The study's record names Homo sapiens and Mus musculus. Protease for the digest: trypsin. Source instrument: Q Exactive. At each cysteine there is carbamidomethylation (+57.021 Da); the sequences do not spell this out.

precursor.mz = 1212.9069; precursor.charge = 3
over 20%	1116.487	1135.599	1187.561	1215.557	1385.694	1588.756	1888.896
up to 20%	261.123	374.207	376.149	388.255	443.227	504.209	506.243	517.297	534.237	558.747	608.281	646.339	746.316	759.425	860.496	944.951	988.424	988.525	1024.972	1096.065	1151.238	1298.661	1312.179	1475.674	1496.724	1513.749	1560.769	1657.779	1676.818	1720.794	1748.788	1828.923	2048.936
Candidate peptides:
* IRDWCEQQVPYLCPDYQSYFQTIEELQK (90%)
Modifications: only the fixed ones
Formula: C163H238N40O51S2
Calculated monoisotopic mass: 3635.6701 Da
Bond coverage: 16 of 27
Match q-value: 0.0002
Neutral mass: 3635.699 Da
Order taken from the database: I1-Q7, P10-Y11, P14-D15, Q21-T22, L26-K28
Ions assigned: [(261.123, "int(PY)"), (374.207, "int(PYL)"), (376.149, "int(PDY)"), (388.255, "y3"), (504.209, "int(PDYQ)"), (517.297, "y4"), (534.237, "int(PYLC)"), (558.747, "b8 2+"), (608.281, "b9 2+"), (646.339, "y5"), (746.316, "int(PYLCPD)"), (759.425, "y6"), (944.951, "y15 2+"), (988.424, "b7"), (988.525, "y8"), (1024.972, "y16 2+"), (1116.487, "b8"), (1135.599, "y9"), (1187.561, "a9"), (1215.557, "b9"), (1298.661, "y10"), (1385.694, "y11"), (1475.674, "b11"), (1496.724, "y12-NH3"), (1513.749, "y12"), (1560.769, "a12"), (1588.756, "b12"), (1676.818, "y13"), (1720.794, "a13"), (1748.788, "b13"), (1888.896, "y15"), (2048.936, "y16")]